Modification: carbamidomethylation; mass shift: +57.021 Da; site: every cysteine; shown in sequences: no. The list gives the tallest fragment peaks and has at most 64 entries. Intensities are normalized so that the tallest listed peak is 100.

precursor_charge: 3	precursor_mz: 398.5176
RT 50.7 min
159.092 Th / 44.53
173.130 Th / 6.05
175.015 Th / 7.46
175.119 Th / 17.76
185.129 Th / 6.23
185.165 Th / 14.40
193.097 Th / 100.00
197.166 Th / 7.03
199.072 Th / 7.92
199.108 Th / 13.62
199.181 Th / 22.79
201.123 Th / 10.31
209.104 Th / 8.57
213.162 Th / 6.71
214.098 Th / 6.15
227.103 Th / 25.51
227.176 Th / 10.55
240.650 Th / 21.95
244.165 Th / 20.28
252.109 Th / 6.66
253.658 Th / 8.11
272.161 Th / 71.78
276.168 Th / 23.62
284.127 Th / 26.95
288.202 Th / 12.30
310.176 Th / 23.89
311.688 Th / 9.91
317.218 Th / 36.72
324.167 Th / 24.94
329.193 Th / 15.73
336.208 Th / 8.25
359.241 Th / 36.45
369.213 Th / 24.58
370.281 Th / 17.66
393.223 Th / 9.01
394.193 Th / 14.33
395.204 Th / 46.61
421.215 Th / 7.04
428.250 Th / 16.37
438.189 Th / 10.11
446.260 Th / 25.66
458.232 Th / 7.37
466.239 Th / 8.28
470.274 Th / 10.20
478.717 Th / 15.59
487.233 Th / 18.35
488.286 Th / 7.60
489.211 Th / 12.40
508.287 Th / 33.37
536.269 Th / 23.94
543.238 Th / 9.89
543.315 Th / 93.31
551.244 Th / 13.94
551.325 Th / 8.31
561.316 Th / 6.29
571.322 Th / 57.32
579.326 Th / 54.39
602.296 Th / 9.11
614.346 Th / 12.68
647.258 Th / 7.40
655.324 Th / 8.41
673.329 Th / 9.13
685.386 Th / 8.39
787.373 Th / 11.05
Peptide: GYWNHPEYK
Chance of being right: 0.99
Next best: -
PTMs: none | Chemical formula: C57H72N14O15 | Calculated monoisotopic mass: 1192.5302 Da | Error: +0.7 ppm | From protein: Hydrogenase large subunit (mbhL2, O67092) | Location: 169-177 | Protein's organism: Aquifex aeolicus | Precursor neutral mass: 1192.531 Da | Residues whose order the peaks leave open: G1-Y2, P6-E7, Y8-K9
Peak annotations: y2 at 310.176; y4 at 536.269; y5 at 673.329; y6 at 787.373; y6^2 at 394.193; y7^2 at 487.233; y3-H2O at 421.215; y5-H2O at 655.324; y7-NH3^2 at 478.717; a2 at 193.097; int. WNH at 438.189; imm. W at 159.092
Further peaks fit a co-eluting peptide: SVHAIAAPEGLK [z=3] - y3 at 317.218; b3 at 324.167; b4 at 395.204; y4 at 446.260; b5 at 508.287; y5 at 543.315; b6 at 579.326; y6 at 614.346; y7 at 685.386

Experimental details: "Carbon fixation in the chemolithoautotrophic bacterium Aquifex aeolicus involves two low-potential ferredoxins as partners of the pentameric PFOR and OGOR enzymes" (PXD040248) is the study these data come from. Sampled organism(s): Aquifex aeolicus. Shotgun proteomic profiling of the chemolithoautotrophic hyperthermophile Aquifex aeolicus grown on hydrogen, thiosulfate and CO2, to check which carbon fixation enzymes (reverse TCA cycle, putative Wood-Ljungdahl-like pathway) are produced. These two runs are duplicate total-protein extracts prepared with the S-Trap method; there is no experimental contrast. Digestion enzyme: trypsin. Fragmentation was carried out by HCD, with Q Exactive as the instrument.